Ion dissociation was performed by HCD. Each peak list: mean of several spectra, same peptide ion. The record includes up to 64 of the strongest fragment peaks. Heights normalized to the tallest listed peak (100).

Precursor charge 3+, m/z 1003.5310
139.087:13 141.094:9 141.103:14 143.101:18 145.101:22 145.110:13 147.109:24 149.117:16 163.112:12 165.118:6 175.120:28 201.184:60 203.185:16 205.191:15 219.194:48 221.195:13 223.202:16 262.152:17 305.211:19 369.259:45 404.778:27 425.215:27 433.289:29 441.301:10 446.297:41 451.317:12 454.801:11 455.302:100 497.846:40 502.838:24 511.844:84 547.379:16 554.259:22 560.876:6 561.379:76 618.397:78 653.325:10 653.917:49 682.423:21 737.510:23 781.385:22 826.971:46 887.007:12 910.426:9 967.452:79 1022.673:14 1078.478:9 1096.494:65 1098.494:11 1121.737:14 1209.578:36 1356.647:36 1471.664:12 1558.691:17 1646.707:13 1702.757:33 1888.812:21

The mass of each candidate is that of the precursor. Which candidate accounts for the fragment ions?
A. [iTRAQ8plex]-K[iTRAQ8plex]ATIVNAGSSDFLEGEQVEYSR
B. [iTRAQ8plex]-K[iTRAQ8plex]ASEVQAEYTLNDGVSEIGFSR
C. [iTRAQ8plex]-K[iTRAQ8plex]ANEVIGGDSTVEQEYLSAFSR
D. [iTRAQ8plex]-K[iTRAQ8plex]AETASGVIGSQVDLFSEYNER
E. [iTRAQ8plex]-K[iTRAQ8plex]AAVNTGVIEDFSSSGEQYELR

A, [iTRAQ8plex]-K[iTRAQ8plex]ATIVNAGSSDFLEGEQVEYSR. Count of matched b and y ions: 26 for A, 5 for B, 5 for C, 4 for D and 4 for E.

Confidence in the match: 0.99
Ion assignments:
- 455.302: b3++
- 511.844: b4++
- 967.452: y8
- 618.397: b6++
- 561.379: b5++
- 1096.494: y9
- 653.917: b7++
- 826.971: b11++
- 369.259: b1++
- 446.297: b3-H2O++
- 1356.647: y11
- 1209.578: y10
- 1702.757: y15
- 175.120: y1
- 425.215: y3
- 404.778: b2++
- 502.838: b4-H2O++
- 737.510: b1
- 781.385: y6
- 554.259: y4
- 682.423: b8++
- 305.211: tag ion
- 262.152: y2
- 1558.691: y13
- 1022.673: b4
- 1121.737: b5
- 1471.664: y12
- 653.325: y5
- 910.426: y7
- 1078.478: y9-H2O